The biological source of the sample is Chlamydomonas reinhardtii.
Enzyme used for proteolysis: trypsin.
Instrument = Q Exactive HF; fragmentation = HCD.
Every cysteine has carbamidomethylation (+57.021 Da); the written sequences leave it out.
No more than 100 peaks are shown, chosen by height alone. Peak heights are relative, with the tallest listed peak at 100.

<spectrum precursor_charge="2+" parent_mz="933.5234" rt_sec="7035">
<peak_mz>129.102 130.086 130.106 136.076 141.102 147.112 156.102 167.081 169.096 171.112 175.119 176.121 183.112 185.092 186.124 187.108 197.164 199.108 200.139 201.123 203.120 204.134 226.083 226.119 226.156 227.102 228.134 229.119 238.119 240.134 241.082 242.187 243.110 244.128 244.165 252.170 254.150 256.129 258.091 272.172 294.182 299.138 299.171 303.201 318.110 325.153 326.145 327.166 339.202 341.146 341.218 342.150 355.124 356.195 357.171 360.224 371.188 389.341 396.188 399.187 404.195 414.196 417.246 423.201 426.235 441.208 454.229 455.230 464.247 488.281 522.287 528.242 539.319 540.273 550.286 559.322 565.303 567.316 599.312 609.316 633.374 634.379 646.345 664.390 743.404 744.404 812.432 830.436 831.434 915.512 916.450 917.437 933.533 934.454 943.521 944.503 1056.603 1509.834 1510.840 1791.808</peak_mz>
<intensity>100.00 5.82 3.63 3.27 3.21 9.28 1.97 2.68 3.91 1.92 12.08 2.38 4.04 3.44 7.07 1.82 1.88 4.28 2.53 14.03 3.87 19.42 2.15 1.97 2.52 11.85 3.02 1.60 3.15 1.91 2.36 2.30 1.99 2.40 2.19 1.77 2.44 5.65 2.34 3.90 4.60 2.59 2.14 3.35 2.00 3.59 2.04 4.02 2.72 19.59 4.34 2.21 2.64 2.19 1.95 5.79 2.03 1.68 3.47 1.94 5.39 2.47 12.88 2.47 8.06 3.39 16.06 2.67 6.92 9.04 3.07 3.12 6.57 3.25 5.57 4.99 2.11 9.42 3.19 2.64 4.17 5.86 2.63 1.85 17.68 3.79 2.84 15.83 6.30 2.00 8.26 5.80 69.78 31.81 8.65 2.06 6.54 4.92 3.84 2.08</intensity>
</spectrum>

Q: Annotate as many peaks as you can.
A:
m/z 147.112: y1
m/z 204.134: y2
m/z 303.201: y3
m/z 360.224: y4
m/z 417.246: y5
m/z 488.281: y6
m/z 559.322: y7
m/z 646.345: y8
m/z 743.404: y9
m/z 830.436: y10
m/z 943.521: y11
m/z 1056.603: y12
m/z 1509.834: y16
m/z 229.119: b2
m/z 129.102: y1-H2O
m/z 130.086: y1-NH3
m/z 186.124: y2-H2O
m/z 187.108: y2-NH3
m/z 812.432: y10-H2O
m/z 633.374: y14-H2O(2+)
m/z 339.202: b3-H2O
m/z 565.303: b5-H2O
m/z 201.123: a2
m/z 238.119: int. PSA-H2O
m/z 256.129: int. PSA
m/z 327.166: int. PSAA
m/z 341.146: int. PEN
m/z 341.218: int. NLL
m/z 441.208: int. PSAAGG
m/z 454.229: int. PENL
m/z 567.316: int. PENLL
m/z 130.106: y1-H2O M+1
m/z 342.150: int. PEN M+1
m/z 455.230: int. PENL M+1
m/z 744.404: y9 M+1
m/z 831.434: y10 M+1
m/z 1510.840: y16 M+1

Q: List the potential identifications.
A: {"DIKPENLLISPSAAGGVGK": "99%"}